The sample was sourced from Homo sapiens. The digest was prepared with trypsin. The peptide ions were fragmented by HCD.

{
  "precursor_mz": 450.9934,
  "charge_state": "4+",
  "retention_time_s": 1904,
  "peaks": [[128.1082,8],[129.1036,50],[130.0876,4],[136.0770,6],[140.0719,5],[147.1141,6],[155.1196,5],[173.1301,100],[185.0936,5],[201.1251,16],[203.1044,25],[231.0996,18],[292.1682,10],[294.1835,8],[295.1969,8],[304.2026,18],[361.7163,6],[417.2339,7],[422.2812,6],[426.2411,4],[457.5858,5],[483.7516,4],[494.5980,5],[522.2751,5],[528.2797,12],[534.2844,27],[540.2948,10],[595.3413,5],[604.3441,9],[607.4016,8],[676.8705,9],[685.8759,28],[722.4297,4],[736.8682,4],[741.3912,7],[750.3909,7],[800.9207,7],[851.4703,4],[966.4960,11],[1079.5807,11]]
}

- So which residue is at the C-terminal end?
  Lysine, written K.

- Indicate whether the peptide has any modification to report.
  No modifications to list.

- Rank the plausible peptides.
  - TVTEYKIDEDGKKFK [99%]

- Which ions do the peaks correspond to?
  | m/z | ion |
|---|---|
| 147.1141 | y1 |
| 294.1835 | y2 |
| 422.2812 | y3 |
| 607.4016 | y5 |
| 304.2026 | y5²⁺ |
| 722.4297 | y6 |
| 361.7163 | y6²⁺ |
| 851.4703 | y7 |
| 426.2411 | y7²⁺ |
| 966.4960 | y8 |
| 483.7516 | y8²⁺ |
| 1079.5807 | y9 |
| 540.2948 | y9²⁺ |
| 604.3441 | y10²⁺ |
| 685.8759 | y11²⁺ |
| 457.5858 | y11³⁺ |
| 750.3909 | y12²⁺ |
| 800.9207 | y13²⁺ |
| 534.2844 | y13³⁺ |
| 201.1251 | b2 |
| 129.1036 | y1-H2O |
| 130.0876 | y1-NH3 |
| 417.2339 | y7-H2O²⁺ |
| 595.3413 | y10-H2O²⁺ |
| 676.8705 | y11-H2O²⁺ |
| 741.3912 | y12-H2O²⁺ |
| 173.1301 | a2 |
| 203.1044 | int. TE-CO |
| 231.0996 | int. TE |
| 292.1682 | int. YK |
| 136.0770 | imm Y |

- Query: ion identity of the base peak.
  At m/z 173.1301 the ion is a2, which denotes the first 2 residues (TV), charge 1+, minus CO.